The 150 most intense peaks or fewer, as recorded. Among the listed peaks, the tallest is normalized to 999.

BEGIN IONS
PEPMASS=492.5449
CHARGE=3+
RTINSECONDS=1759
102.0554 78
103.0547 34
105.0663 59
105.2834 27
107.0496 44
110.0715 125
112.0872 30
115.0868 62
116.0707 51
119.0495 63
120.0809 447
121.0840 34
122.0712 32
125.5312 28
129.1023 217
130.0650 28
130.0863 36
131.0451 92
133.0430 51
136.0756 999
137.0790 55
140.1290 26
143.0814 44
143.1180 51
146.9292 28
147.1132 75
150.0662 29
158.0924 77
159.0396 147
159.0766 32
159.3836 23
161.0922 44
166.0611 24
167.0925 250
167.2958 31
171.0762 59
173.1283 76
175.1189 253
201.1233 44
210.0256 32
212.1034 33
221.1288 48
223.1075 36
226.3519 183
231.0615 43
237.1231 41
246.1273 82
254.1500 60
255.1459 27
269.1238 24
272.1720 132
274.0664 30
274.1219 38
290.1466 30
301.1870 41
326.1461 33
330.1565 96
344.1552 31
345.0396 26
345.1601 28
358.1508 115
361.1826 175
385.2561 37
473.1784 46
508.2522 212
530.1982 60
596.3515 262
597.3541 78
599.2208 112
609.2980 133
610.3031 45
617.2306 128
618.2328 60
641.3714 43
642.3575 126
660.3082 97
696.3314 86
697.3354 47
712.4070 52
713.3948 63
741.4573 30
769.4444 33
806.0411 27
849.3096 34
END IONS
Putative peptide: [Carbamidomethyl]-HYDGSYSTFGER - possible, 55% / H[Carbamidomethyl]YDGSYSTFGER - unlikely, 15% / something else - unlikely, 30%
Observed mass: 1474.613 Da
Peak identities (best match): 175.1189 (y1) | 361.1826 (y3) | 508.2522 (y4) | 609.2980 (y5) | 696.3314 (y6) | 358.1508 (b2) | 473.1784 (b3) | 530.1982 (b4) | 617.2306 (b5) | 158.0924 (y1-NH3) | 344.1552 (y3-NH3) | 599.2208 (b5-H2O) | 849.3096 (b7-H2O) | 167.0925 (a1) | 330.1565 (a2) | 102.0554 (immonium E) | 110.0715 (immonium H) | 112.0872 (immonium R-NH3) | 120.0809 (immonium F) | 136.0756 (immonium Y) | 121.0840 (immonium F iso1) | 137.0790 (immonium Y iso1) | 610.3031 (y5 iso1) | 618.2328 (b5 iso1) | 697.3354 (y6 iso1)

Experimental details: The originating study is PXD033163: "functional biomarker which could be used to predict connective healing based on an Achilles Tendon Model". The sample was sourced from Homo sapiens. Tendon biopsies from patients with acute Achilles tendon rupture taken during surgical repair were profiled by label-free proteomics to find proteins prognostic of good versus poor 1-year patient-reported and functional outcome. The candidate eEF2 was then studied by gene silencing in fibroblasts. Protein digestion was performed with trypsin. How were the ions fragmented? By HCD.